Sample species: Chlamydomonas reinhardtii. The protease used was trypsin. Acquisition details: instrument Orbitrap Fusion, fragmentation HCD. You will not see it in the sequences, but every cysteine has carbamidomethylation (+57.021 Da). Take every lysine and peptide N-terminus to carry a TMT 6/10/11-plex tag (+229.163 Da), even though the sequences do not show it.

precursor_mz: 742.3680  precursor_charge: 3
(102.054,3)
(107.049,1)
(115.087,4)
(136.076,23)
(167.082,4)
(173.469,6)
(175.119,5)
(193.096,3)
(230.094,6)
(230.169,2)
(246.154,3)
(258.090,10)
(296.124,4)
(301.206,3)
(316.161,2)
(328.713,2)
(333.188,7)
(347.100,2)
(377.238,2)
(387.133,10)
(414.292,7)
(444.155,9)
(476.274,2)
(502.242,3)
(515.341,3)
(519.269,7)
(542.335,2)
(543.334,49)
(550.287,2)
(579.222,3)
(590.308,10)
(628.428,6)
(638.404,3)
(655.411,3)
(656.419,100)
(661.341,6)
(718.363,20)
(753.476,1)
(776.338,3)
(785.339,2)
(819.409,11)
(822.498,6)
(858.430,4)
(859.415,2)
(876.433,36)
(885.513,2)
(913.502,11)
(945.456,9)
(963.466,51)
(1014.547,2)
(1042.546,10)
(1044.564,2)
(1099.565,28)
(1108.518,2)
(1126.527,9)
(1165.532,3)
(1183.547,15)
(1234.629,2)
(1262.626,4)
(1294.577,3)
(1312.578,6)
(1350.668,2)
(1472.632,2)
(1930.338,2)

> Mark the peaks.
102.054  imm(E)
136.076  imm(Y)
175.119  y1
230.094  internal PC-CO
230.169  cleaved tag
246.154  y2
258.090  internal PC
301.206  b1
316.161  y3-NH3
333.188  y3
347.100  internal CEG
387.133  internal PCE
414.292  b2
444.155  internal PCEG
502.242  y4-NH3
515.341  a3
519.269  y4
543.334  b3
590.308  y5
628.428  a4
638.404  b4-H2O
656.419  b4
661.341  y6
718.363  y7
753.476  b5
776.338  y15-H2O++
785.339  y15++
819.409  y8
858.430  y9-H2O
859.415  y9-NH3
876.433  y9
913.502  b6
945.456  y10-H2O
963.466  y10
1014.547  a7
1042.546  b7
1099.565  b8
1108.518  y11-H2O
1126.527  y11
1165.532  y12-H2O
1183.547  y12
1234.629  a9
1262.626  b9
1294.577  y13-H2O
1312.578  y13
1472.632  y14

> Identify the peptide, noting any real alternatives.
ALELPCEGYSGTGAAWSAR
Est. probability: 0.99

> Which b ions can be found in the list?
b1, b2, b3, b4, b5, b6, b7, b8 and b9.

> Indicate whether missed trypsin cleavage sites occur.
No missed sites.